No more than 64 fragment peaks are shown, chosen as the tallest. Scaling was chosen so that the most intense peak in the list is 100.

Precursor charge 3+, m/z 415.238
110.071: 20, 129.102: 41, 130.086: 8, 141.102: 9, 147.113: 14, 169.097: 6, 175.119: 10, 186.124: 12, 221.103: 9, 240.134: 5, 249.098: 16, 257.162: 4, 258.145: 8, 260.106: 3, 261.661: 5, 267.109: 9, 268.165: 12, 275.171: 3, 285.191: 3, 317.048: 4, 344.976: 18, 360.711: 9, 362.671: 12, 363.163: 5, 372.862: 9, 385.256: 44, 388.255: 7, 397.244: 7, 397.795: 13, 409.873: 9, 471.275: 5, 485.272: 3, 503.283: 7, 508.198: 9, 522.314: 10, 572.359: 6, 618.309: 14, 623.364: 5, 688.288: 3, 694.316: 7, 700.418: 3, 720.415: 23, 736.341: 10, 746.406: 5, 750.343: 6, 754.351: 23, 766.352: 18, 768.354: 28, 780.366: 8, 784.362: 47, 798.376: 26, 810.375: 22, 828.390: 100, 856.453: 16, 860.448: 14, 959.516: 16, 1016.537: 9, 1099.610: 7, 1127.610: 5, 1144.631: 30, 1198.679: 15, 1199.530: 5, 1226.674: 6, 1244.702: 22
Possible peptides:
1) [Carbamidomethyl]-VKVNKDDIQK (prob. 0.45)
2) VK[Carbamidomethyl]VNKDDIQK (prob. 0.45)
Source protein: Myosin-9 (MYH9, P35579); Protein positions: 65-74; Protein's organism: Homo sapiens
Fragment ions for the first candidate: 129.102 -> a(1) | 959.516 -> y(8) | 856.453 -> b(7) | 618.309 -> y(5) | 860.448 -> y(7) | 147.113 -> y(1) | 268.165 -> b(2)-NH3 | 130.086 -> y(1)-NH3 | 258.145 -> y(2)-NH3 | 388.255 -> y(3) | 503.283 -> y(4) | 746.406 -> y(6) | 257.162 -> y(2)-H2O | 275.171 -> y(2) | 485.272 -> b(8) 2+ | 285.191 -> b(2)

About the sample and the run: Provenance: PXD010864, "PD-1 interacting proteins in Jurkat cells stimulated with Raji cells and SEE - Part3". The sample analysed here came from Homo sapiens. Conditions of this sample: strain: Jurkat T cells with Raji B cells; material: cell lysate; extract: Strep-Tactin affinity purification of PD-1 complexes. The protease used was trypsin. Note that the instrument was Orbitrap Fusion Lumos. Peaks come from MaxQuant's processed lists, in which most multiply charged fragments are given as 1+.